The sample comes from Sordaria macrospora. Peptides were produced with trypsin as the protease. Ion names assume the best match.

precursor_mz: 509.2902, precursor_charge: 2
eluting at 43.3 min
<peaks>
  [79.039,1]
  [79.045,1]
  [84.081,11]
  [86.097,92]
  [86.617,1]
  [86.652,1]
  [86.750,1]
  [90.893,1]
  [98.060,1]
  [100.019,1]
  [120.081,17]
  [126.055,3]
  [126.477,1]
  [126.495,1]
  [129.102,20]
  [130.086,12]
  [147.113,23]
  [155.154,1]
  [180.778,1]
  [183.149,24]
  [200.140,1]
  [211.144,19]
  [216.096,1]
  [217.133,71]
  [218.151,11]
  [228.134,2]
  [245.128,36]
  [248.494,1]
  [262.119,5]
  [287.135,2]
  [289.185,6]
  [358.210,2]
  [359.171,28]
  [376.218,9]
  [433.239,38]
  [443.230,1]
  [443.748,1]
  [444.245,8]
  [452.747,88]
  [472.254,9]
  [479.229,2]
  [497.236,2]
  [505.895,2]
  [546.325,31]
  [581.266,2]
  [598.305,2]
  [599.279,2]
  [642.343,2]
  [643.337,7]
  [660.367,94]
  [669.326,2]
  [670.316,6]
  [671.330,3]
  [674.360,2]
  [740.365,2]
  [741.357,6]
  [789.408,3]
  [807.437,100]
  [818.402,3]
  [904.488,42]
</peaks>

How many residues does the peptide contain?
Residue count: 10.

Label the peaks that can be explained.
y1 +K at 147.113 | y2 +A at 218.151 | y3 +A at 289.185 | y4 +S at 376.218 | y5 +G at 433.239 | y6 +L at 546.325 | y7 +N at 660.367 | y8 +F at 807.437 | y9 +P at 904.488 | y9(2+) at 452.747 | b2 +IP at 211.144 | b3 +F at 358.210 | b4 +N at 472.254 | y1-H2O at 129.102 | y1-NH3 at 130.086 | y2-H2O at 200.140 | y7-NH3 at 643.337 | y9-H2O(2+) at 443.748 | a2 at 183.149 | int. GSA at 216.096 | int. PF-CO at 217.133 | int. NL at 228.134 | int. PF at 245.128 | int. FN at 262.119 | int. GSAA at 287.135 | int. PFN at 359.171 | imm(K-NH3) at 84.081 | imm(L/I) at 86.097 | imm(F) at 120.081

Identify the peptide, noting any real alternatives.
IPFNLGSAAK 99%